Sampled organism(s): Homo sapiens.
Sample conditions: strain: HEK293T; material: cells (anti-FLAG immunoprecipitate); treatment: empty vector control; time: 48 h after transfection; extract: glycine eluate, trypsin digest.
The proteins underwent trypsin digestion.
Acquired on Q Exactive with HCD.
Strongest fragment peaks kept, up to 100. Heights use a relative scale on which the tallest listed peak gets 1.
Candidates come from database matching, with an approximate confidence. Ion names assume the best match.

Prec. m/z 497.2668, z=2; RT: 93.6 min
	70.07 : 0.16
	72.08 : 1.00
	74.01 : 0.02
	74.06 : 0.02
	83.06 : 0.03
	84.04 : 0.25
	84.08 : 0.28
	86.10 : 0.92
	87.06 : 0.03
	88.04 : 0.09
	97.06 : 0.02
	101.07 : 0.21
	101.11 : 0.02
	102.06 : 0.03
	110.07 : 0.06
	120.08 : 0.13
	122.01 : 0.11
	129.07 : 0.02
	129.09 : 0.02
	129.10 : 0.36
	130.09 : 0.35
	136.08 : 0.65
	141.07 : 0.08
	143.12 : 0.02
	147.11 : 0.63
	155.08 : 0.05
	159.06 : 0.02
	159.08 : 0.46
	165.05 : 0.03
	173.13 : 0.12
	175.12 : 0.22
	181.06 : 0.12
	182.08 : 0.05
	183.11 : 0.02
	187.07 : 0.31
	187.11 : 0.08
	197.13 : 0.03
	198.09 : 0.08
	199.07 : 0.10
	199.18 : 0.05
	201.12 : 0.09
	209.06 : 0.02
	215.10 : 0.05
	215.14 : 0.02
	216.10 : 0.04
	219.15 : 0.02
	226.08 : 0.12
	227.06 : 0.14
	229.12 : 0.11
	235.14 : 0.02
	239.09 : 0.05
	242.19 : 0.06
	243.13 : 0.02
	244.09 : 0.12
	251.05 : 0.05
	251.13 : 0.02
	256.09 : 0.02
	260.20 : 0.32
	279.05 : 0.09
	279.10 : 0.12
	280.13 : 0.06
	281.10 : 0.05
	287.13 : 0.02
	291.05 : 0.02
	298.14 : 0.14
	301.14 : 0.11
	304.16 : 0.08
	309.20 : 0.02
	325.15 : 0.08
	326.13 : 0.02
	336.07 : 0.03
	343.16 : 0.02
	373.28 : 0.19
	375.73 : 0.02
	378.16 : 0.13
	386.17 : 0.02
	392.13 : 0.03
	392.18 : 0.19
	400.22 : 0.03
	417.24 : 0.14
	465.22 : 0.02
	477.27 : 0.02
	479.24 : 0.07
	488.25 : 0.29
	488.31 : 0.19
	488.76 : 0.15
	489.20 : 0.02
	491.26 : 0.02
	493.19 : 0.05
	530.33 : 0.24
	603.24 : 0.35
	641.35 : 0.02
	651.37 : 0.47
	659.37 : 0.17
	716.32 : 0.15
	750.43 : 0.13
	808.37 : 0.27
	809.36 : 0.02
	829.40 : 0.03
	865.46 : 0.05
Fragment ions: 72.08 [V immonium], 84.04 [Q-NH3 immonium], 84.08 [K-NH3 immonium], 86.10 [L/I immonium], 88.04 [D immonium], 101.07 [a1+], 101.11 [K immonium], 129.10 [y1-H2O+], 130.09 [y1-NH3+], 136.08 [Y immonium], 147.11 [y1+], 187.11 [internal DV-CO], 201.12 [internal DL-CO], 215.10 [internal DV], 216.10 [a2+], 226.08 [b2-H2O+], 227.06 [b2-NH3+], 229.12 [internal DL], 242.19 [y2-H2O+], 244.09 [b2+], 260.20 [y2+], 279.10 [internal YD], 325.15 [b3-H2O+], 326.13 [b3-NH3+], 343.16 [b3+], 373.28 [y3+], 375.73 [y6++], 378.16 [internal DVY], 392.18 [internal YDL], 488.31 [y4+], 489.20 [b4-NH3+], 493.19 [internal DVYD], 603.24 [b5-H2O+], 651.37 [y5+], 716.32 [b6-H2O+], 750.43 [y6+], 829.40 [b7-H2O+], 865.46 [y7+]
Candidates, best first: {"QDVYDLLK": "99%"}
Modified residues: none
Backbone bonds with an ion: 7 of 7
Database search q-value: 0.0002
Source protein: 26S proteasome non-ATPase regulatory subunit 1 (PSMD1, Q99460)
Taxon: Homo sapiens